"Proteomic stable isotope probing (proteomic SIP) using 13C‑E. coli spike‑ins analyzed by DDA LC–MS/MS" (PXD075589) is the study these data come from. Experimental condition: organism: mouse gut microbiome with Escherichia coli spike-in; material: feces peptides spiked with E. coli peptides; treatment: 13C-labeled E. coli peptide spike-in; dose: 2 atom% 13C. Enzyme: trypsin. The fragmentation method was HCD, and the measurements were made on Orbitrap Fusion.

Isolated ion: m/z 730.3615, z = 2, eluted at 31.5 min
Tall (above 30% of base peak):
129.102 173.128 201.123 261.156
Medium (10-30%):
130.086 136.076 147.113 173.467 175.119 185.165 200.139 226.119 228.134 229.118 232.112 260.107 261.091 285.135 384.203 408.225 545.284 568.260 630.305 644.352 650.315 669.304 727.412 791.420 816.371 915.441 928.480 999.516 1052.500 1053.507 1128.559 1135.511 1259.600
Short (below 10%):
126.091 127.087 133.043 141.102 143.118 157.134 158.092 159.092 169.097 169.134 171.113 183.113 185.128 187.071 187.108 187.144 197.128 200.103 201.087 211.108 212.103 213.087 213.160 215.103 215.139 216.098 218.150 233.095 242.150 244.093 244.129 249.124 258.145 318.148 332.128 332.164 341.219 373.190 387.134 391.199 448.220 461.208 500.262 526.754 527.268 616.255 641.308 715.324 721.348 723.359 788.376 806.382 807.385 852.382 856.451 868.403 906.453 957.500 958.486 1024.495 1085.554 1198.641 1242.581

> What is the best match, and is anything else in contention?
SIMEAHFVHFNK
Conf.: 99%

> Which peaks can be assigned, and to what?
y(1)-H2O+ 129.102, y(1)-NH3+ 130.086, y(1)+ 147.113, a(2)+ 173.128, b(2)-H2O+ 183.113, int EA 201.087, b(2)+ 201.123, int ME-CO 233.095, y(2)-NH3+ 244.129, int ME 261.091, y(2)+ 261.156, int HF 285.135, int MEA 332.128, b(3)+ 332.164, int HFV 384.203, y(3)-NH3+ 391.199, y(3)+ 408.225, b(4)+ 461.208, y(8)++ 500.262, b(9)++ 526.754, y(4)+ 545.284, y(10)++ 630.305, a(6)+ 641.308, y(5)+ 644.352, b(6)+ 669.304, a(7)+ 788.376, y(6)+ 791.420, b(7)+ 816.371, b(8)+ 915.441, y(7)+ 928.480, y(8)+ 999.516, b(9)+ 1052.500, b(9)+ isotope 1053.507, y(9)+ 1128.559, y(10)-NH3+ 1242.581, y(10)+ 1259.600

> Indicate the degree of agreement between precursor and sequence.
The calculated m/z comes out at 730.3612, for an error of +0.4 ppm.

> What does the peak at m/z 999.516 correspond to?
m/z: 999.516 | Ion: y(8)+ | Description: the last 8 residues (AHFVHFNK), charge 1+

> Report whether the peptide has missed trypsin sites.
The peptide contains none.